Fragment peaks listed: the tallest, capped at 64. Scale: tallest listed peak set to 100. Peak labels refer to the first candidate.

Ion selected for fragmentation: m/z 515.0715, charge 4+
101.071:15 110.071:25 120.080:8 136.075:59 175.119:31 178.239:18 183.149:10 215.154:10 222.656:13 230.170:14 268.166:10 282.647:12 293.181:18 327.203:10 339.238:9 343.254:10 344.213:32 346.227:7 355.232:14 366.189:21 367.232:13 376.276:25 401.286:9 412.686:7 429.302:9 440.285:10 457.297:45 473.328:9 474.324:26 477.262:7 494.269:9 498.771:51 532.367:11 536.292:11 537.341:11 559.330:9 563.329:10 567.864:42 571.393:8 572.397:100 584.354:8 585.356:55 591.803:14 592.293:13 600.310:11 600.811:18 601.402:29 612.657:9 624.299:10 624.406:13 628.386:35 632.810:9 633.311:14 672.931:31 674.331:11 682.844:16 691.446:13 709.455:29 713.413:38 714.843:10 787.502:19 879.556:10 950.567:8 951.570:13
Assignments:
mz,ion
376.28,y1
572.40,y3
709.46,y4
355.23,y4^2
879.56,y6
440.29,y6^2
567.86,y9^2
624.41,y10^2
672.93,y11^2
344.21,b1
457.30,b2
585.36,b3
713.41,b4
691.45,y4-H2O
429.30,a2
268.17,int. PLG
327.20,int. GVVA
367.23,int. PLGV
537.34,int. PLGVVA
101.07,imm(Q)
110.07,imm(H)
230.17,tag ion
Shortlist:
* [TMT6plex]-NIQQPLGVVAVHPVK[TMT6plex]	99%
Modifications: a TMT 6/10/11-plex tag on the N-terminus and a TMT 6/10/11-plex tag on K15
Chemical formula: C89[13C]8H163N23[15N]2O23
Source protein: EGF-like domain-containing protein (LRP2, A0ABI8A380)
Taxon: Felis catus

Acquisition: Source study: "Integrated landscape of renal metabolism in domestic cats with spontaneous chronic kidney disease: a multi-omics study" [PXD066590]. The origin of the sample is Felis catus. Recorded for this sample: material: kidney medulla. Digest: trypsin. The instrument in this experiment was Orbitrap Fusion Lumos.